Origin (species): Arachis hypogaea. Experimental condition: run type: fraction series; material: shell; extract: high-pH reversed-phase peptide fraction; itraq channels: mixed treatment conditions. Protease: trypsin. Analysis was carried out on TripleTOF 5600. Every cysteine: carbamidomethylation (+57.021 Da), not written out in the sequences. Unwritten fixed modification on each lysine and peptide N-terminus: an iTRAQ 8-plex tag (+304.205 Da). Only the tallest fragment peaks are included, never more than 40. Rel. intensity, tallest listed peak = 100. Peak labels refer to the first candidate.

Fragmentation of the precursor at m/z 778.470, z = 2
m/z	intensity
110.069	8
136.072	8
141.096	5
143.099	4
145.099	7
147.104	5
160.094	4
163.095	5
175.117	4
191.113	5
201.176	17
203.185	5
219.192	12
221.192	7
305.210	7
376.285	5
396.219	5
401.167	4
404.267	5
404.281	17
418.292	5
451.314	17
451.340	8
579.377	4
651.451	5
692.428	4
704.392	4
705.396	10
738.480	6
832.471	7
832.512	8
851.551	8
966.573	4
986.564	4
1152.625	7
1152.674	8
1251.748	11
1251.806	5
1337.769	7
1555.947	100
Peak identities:
y1: 451.314
y4: 738.480
y5: 851.551
y6: 966.573
y7: 1152.674
b1: 404.281
b3: 705.396
a1: 376.285
Candidate peptides:
1. VWDISSLK | 99%
Modified residues: only the fixed ones
Molecular formula: C58[13C]14H118N16[15N]2O19
Monoisotopic mass: 1554.9231 Da
Bond coverage: 5 of 7
Precursor neutral mass: 1554.925 Da
Stretches of unproven order: S5-L7